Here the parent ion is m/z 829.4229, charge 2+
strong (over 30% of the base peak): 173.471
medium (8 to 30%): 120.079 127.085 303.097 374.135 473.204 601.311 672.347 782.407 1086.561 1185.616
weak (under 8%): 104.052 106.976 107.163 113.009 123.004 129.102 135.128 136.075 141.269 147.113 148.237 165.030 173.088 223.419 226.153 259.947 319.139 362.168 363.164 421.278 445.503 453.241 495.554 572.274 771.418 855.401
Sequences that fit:
- (ac)-MEAVVSDIVAPEDLK, probability 0.99
Mods: acetylation on the N-terminus | Calculated monoisotopic mass: 1656.8280 Da | Mass error: +1.9 ppm | Backbone bonds with an ion: 8 of 14 | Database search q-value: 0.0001
Peak annotations:
immonium M 104.05
y1-H2O 129.10
y1 147.11
b2 303.10
b3 374.14
b4 473.20
b5 572.27
y5 601.31
y6 672.35
y7 771.42
y10 1086.56
y11 1185.62

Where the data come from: Species sampled: Labeo rohita. Sample conditions: material: intestine tissue; treatment: vehicle (PBS injection); time: 48 hours post infection. Protease: trypsin. Recorded with HCD fragmentation (instrument: Orbitrap Fusion).